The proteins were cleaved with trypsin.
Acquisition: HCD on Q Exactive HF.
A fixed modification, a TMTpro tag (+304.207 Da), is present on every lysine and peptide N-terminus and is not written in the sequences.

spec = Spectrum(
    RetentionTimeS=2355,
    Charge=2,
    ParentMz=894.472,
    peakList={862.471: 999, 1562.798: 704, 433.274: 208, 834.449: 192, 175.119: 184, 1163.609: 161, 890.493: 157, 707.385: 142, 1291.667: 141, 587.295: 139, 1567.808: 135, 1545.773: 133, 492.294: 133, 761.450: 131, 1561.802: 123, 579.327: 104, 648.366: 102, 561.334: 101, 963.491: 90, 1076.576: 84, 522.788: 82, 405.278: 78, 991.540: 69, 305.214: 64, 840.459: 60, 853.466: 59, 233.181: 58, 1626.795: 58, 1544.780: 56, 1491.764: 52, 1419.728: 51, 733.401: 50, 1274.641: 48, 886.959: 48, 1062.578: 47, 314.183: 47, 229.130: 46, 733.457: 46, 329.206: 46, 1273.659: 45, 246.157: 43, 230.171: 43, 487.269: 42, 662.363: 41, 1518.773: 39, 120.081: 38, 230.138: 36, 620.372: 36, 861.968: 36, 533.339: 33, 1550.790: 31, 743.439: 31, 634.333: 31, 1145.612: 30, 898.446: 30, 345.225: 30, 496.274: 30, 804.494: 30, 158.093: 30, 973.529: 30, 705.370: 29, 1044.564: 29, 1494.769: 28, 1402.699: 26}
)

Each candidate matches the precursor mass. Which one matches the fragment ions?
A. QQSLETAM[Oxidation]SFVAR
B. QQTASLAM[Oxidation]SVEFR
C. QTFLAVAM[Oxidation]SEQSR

A, sequence QQSLETAM[Oxidation]SFVAR.

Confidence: confident
Ion assignments:
| m/z | ion |
|---|---|
| 175.119 | y1 +R |
| 246.157 | y2 +A |
| 345.225 | y3 +V |
| 492.294 | y4 +F |
| 579.327 | y5 +S |
| 898.446 | y8 +TAM[Oxidation] |
| 433.274 | b1 +Q |
| 561.334 | b2 +Q |
| 648.366 | b3 +S |
| 761.450 | b4 +L |
| 890.493 | b5 +E |
| 991.540 | b6 +T |
| 1062.578 | b7 +A |
| 158.093 | y1-NH3 |
| 229.130 | y2-NH3 |
| 662.363 | y6-CH4SO |
| 733.401 | y7-CH4SO |
| 834.449 | y8-CH4SO |
| 963.491 | y9-CH4SO |
| 1076.576 | y10-CH4SO |
| 1163.609 | y11-CH4SO |
| 1291.667 | y12-CH4SO |
| 743.439 | b4-H2O |
| 973.529 | b6-H2O |
| 1044.564 | b7-H2O |
| 1145.612 | b8-CH4SO |
| 405.278 | a1 |
| 533.339 | a2 |
| 620.372 | a3 |
| 733.457 | a4 |
| 862.471 | parent-CH4SO^2+ |
| 120.081 | F immonium |
| 305.214 | whole tag |